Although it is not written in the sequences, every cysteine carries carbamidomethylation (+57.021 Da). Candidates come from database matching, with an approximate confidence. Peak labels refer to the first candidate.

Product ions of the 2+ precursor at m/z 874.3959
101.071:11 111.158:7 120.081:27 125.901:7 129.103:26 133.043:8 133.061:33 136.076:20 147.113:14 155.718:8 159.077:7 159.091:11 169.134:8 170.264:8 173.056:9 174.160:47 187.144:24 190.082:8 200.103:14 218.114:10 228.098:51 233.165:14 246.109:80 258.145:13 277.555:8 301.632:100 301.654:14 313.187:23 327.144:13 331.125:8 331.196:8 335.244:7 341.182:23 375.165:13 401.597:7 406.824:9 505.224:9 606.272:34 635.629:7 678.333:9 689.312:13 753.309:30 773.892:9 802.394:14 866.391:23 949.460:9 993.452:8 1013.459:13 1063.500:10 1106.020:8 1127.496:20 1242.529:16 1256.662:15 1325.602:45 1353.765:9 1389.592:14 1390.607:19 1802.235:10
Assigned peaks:
y1 +K 147.113
y4 +NDE 505.224
y5 +T 606.272
y6 +M[Oxidation] 753.309
y7 +L 866.391
y8 +F 1013.459
y9 +N 1127.496
y10 +D 1242.529
y11 +F 1389.592
b3 +SGT 246.109
y1-H2O 129.103
y2-H2O 258.145
y6-CH4SO 689.312
y7-CH4SO 802.394
y8-CH4SO 949.460
y9-CH4SO 1063.500
y11-CH4SO 1325.602
b3-H2O 228.098
b4-H2O 341.182
a3 218.114
internal-TND 331.125
imm F 120.081
y11 13C 1390.607
Top hit: SGTIFDNFLM[Oxidation]TNDEK
Confidence: confident, 99%
Calculated monoisotopic mass: 1746.7771 Da; Share of listed intensity explained: 50%; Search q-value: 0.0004; Order not fixed by the main ion series: S1-T3, N12-E14

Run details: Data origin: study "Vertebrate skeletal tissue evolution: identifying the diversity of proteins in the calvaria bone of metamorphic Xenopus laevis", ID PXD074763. The biological material was derived from Xenopus laevis. Sample details: material: calvaria bone (frontoparietal); time: stage NF60 (metamorphic tadpole). Peptides were generated by digestion with trypsin. Data were collected on Q Exactive HF-X. Processing: isotope clusters collapsed and converted to charge 1; other peaks left as measured.